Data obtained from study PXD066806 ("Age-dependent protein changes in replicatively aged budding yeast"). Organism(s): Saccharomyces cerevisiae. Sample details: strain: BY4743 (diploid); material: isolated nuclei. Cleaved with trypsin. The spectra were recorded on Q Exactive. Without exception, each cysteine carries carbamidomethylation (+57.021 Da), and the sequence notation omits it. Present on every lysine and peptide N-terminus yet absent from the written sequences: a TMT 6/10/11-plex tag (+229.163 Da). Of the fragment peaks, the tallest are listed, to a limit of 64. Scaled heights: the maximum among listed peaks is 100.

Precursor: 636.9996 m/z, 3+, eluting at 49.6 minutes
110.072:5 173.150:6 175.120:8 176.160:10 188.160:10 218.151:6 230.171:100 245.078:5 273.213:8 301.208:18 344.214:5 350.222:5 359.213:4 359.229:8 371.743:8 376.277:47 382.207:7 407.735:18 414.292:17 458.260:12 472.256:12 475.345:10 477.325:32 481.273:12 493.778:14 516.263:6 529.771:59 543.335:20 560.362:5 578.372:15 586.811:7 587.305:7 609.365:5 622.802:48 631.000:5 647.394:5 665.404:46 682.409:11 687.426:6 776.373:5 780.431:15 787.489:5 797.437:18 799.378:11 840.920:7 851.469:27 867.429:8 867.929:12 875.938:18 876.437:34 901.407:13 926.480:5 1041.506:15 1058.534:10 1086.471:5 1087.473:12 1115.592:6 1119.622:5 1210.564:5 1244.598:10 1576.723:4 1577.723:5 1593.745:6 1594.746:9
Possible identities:
- ALERDEDADSTTK - 99%
Molecular formula: C73[13C]8H135N19[15N]2O31 | Theoretical neutral mass: 1907.9842 Da | Bond coverage: 12 of 12 | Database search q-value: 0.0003 | Protein match: Heat shock protein 104 (HSP104, P31539) | Observed mass: 1907.977 Da
Assigned peaks:
110.072 5 none
173.150 6 none
175.120 8 none
176.160 10 none
188.160 10 none
218.151 6 none
230.171 100 cleaved tag
245.078 5 int. DE
273.213 8 a1
301.208 18 b1
344.214 5 none
350.222 5 b4++
359.213 4 none
359.229 8 none
371.743 8 none
376.277 47 y1
382.207 7 y5-NH3++
407.735 18 b5++
414.292 17 b2
458.260 12 none
472.256 12 b6++
475.345 10 none
477.325 32 y2
481.273 12 none
493.778 14 none
516.263 6 none
529.771 59 b7++
543.335 20 b3
560.362 5 y3-H2O
578.372 15 y3
586.811 7 none
587.305 7 none
609.365 5 none
622.802 48 b9++
631.000 5 p-H2O+++
647.394 5 y4-H2O
665.404 46 y4
682.409 11 b4-NH3
687.426 6 none
776.373 5 none
780.431 15 y5
787.489 5 none
797.437 18 b5-NH3
799.378 11 none
840.920 7 none
851.469 27 y6
867.429 8 none
867.929 12 none
875.938 18 none
876.437 34 none
901.407 13 none
926.480 5 b6-NH3
1041.506 15 b7-NH3
1058.534 10 b7
1086.471 5 none
1087.473 12 none
1115.592 6 none
1119.622 5 none
1210.564 5 y9
1244.598 10 b9
1576.723 4 none
1577.723 5 none
1593.745 6 none
1594.746 9 none